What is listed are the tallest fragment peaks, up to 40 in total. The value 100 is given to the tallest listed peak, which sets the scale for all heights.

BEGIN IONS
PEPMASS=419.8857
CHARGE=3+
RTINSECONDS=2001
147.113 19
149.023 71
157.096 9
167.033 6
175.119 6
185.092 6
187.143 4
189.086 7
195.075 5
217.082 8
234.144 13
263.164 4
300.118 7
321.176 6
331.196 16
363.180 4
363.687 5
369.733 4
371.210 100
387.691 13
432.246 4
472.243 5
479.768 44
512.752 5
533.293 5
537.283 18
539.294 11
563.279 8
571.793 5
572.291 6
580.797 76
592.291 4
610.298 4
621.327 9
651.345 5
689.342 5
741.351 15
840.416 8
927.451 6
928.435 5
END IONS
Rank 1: PSDLRPGDVSSK (0.99)
Modifications: none | Chemical formula: C52H88N16O20 | Error: -0.6 ppm | Cleavages seen: 8 of 11 | From protein: Caldesmon (CALD1, Q05682) | Position in protein: 764-775 | Protein's organism: Homo sapiens | Observed mass: 1256.635 Da | Residues the ladder does not order: L4-R5, G7-V9
Peak assignments: 147.113 y1, 157.096 a2, 185.092 b2, 234.144 y2, 300.118 b3, 321.176 y3, 479.768 y9 2+, 512.752 b10 2+, 537.283 y10 2+, 571.793 y11-H2O 2+, 572.291 y11-H2O 2+ iso1, 580.797 y11 2+, 592.291 y6, 689.342 y7

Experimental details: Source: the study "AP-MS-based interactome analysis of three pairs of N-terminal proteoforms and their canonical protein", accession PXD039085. Taxon: Homo sapiens. Conditions of this sample: strain: HEK293T; material: cells (anti-FLAG pull-down from lysate); treatment: bait PAIP1-FLAG canonical (full-length). Proteolysis was carried out with trypsin. Instrument: Q Exactive HF, HCD.